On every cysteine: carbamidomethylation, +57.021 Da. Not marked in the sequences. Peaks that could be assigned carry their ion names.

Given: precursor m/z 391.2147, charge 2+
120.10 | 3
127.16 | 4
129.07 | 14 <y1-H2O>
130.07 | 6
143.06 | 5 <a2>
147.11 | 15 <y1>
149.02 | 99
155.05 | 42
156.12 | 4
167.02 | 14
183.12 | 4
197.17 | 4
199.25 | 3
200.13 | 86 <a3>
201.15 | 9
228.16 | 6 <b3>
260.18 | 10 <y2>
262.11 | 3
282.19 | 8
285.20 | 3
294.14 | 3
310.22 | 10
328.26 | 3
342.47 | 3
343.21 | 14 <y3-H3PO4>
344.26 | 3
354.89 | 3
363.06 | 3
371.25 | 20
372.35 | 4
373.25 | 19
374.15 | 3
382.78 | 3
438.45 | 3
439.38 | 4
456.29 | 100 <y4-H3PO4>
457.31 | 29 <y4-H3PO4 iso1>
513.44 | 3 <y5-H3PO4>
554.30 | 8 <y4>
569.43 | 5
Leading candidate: GLGIT[+79.9663]IK
Probability: 0.95
Chemical formula: C32H61N8O12P
Calculated monoisotopic mass: 780.4147 Da
Precursor error: +0.2 ppm
Explained intensity: 49%
Bond coverage: 3 of 6
Organism: Homo sapiens
Precursor neutral mass: 780.415 Da

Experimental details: The biological source of the sample is Homo sapiens. Run on Orbitrap Fusion Lumos. Fragment m/z values are accurate only to about 0.5.